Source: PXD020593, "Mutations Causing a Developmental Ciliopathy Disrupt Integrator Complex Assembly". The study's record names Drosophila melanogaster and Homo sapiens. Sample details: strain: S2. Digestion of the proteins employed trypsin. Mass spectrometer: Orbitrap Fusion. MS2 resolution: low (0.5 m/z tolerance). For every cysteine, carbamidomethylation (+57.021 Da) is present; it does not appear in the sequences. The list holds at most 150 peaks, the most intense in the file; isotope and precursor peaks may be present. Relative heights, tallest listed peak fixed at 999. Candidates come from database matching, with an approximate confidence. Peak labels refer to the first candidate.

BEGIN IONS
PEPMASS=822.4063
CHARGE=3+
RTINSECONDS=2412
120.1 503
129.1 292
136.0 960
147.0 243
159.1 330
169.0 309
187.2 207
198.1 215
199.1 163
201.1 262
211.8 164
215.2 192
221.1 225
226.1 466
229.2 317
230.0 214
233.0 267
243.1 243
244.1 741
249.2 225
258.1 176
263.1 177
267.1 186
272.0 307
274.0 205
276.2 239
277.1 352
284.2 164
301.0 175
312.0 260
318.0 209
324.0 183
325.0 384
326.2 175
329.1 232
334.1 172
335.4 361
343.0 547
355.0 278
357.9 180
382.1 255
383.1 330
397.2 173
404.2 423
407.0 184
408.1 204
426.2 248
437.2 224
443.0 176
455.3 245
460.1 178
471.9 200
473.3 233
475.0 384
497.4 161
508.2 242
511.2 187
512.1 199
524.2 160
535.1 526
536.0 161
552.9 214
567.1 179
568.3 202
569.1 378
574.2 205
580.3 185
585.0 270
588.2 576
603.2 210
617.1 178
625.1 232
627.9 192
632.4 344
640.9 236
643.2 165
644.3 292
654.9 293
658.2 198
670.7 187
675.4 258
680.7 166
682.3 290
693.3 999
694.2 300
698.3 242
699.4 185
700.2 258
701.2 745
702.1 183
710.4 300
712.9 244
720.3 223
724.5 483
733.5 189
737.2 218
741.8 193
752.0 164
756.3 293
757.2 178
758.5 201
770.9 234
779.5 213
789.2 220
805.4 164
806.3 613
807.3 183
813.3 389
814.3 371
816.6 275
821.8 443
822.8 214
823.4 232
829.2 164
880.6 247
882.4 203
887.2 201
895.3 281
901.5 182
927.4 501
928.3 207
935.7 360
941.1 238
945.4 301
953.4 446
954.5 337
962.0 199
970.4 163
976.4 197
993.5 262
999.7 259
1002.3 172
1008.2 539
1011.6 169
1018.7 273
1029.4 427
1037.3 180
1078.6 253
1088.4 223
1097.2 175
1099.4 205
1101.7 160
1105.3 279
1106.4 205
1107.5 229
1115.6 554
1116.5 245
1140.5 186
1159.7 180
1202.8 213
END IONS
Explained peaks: {"147.0": "y1", "535.1": "y5", "693.3": "y7", "806.3": "y8", "953.4": "y9", "680.7": "y12++", "277.1": "b2", "700.2": "b12++", "318.0": "y3-NH3", "1088.4": "b10-NH3", "789.2": "b7-H2O or y8-NH3", "120.1": "imm. F", "136.0": "imm. Y", "536.0": "y5 isotope", "694.2": "y7 isotope", "954.5": "y9 isotope"}
Possible sequences:
* YLLGNMDGQLYMLFLGTAETSK - 0.99
PTMs: none
Molecular formula: C111H173N25O34S2
Monoisotopic mass: 2464.2018 Da
Matched intensity: 16%
Bond coverage: 8 of 21
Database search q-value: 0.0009
Source protein: DNA damage-binding protein 1 (pic, Q9XYZ5)
Neutral mass: 2464.197 Da
Residues whose order the peaks leave open: Y1-L2, L3-L10, Y11-M12, G16-T17, A18-S21